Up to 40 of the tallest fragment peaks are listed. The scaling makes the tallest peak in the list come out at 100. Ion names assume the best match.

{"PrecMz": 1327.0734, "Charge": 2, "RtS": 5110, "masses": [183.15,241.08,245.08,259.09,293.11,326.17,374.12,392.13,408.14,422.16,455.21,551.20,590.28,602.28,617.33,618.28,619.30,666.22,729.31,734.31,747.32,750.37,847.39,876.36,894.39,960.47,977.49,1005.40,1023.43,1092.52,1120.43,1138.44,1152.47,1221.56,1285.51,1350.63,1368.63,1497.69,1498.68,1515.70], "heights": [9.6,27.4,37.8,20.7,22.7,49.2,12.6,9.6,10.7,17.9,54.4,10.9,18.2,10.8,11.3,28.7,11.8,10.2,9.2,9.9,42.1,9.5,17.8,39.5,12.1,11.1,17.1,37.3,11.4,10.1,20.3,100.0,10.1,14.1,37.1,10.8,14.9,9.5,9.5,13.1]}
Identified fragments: y3 at 392.13; y9 at 1138.44; y10 at 1285.51; b7 at 750.37; b9 at 977.49; b10 at 1092.52; b11 at 1221.56; b12 at 1368.63; b13 at 1515.70; y2-H2O at 245.08; y3-H2O at 374.12; y5-H2O at 666.22; y9-H2O at 1120.43; b6-H2O at 617.33; b8-NH3 at 847.39; b9-NH3 at 960.47; b12-H2O at 1350.63; b13-H2O at 1497.69; b13-NH3 at 1498.68; internal EE-H2O at 241.08; internal EE at 259.09; internal EY at 293.11; internal PLD at 326.17; internal DEY at 408.14; internal EYE at 422.16; internal PLDE at 455.21; internal EYEE at 551.20; internal PLDEY at 618.28; internal PLDEYE at 747.32
Proposed peptide: TGSLYLDNLDEFFPLDEYEEED (prob. 90%)
Modifications: none
Calculated monoisotopic mass: 2652.1279 Da
Backbone bonds with an ion: 7 of 21
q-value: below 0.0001
Order not shown by the fragments: T1-D7, N8-L9, P14-E19, E20-D22

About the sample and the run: The sample comes from Maribacter sp. MAR_2009_72. Conditions of this sample: strain: MAR_2009_72 (DSM 29384); material: cells; medium: HaHa_100V with 0.3 g/L casamino acids; treatment: galactose; dose: 2 g/L; time: harvest at OD600 0.25. For digestion, trypsin was used. Instrument and fragmentation method: Q Exactive HF, HCD.